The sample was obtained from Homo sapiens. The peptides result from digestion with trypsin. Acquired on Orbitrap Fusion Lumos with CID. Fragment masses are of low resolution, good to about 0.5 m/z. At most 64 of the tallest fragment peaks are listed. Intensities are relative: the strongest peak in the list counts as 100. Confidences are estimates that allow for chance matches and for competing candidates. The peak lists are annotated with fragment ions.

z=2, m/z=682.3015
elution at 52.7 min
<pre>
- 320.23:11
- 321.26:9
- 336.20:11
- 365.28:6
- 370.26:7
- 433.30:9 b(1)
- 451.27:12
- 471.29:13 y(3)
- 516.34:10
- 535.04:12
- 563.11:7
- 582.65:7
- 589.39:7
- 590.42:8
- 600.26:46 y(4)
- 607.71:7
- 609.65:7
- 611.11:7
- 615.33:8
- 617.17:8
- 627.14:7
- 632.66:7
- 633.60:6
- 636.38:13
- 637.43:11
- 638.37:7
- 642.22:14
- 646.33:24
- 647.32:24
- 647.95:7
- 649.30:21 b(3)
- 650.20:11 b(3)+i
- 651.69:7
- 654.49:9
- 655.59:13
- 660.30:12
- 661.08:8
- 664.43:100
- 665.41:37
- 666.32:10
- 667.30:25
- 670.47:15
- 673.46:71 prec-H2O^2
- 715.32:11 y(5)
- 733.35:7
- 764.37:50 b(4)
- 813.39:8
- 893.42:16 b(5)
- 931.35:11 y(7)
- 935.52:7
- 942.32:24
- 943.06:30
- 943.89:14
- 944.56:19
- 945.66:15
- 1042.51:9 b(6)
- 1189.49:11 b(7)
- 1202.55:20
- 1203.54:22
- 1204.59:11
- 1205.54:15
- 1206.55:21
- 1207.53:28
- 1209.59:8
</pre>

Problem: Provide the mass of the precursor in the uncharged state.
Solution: Take the m/z, subtract 1.00728, multiply what remains by 2, and you get 1362.588 Da.

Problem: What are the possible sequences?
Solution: {"[TMTpro]-QSEDEC[Methylthio]FR": "99%"}

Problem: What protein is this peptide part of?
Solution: Histone-lysine N-methyltransferase NSD2 (NSD2, O96028), residues 1237 to 1244.

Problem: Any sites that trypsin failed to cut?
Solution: No.

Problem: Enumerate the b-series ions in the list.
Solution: b1, b3, b4, b5, b6 and b7.

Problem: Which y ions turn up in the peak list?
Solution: y3, y4, y5 and y7.